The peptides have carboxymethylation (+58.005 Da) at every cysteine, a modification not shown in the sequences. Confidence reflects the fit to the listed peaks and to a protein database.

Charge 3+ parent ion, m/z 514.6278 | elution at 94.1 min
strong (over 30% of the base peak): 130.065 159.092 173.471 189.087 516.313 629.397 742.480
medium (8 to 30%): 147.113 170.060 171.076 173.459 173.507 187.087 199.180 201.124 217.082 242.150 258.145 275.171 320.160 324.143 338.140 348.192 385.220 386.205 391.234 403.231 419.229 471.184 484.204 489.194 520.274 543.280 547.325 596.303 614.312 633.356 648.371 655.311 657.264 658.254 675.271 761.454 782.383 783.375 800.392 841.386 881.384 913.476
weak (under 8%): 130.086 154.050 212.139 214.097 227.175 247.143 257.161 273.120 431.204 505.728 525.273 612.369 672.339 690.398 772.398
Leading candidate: LQETAAWLLLQQK (99%)
Matched intensity: 50%
Backbone bonds with an ion: 10 of 12
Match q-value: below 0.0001
Measured neutral mass: 1540.862 Da
Assignments:
- 147.113: y1
- 275.171: y2
- 403.231: y3
- 516.313: y4
- 629.397: y5
- 742.480: y6
- 391.234: y10^3
- 242.150: b2
- 543.280: b5
- 614.312: b6
- 800.392: b7
- 913.476: b8
- 130.086: y1-NH3
- 257.161: y2-H2O
- 258.145: y2-NH3
- 385.220: y3-H2O
- 386.205: y3-NH3
- 612.369: y5-NH3
- 596.303: b6-H2O
- 782.383: b7-H2O
- 772.398: a7
- 199.180: LL-CO internal
- 227.175: LL internal
- 159.092: immonium W

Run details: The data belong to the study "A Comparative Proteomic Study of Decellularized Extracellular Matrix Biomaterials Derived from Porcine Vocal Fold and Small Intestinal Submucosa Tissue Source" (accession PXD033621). This one is from Sus scrofa. Recorded for this sample: material: vocal fold; treatment: native (not decellularized). The proteins underwent trypsin digestion. Acquisition instrument: Orbitrap Fusion.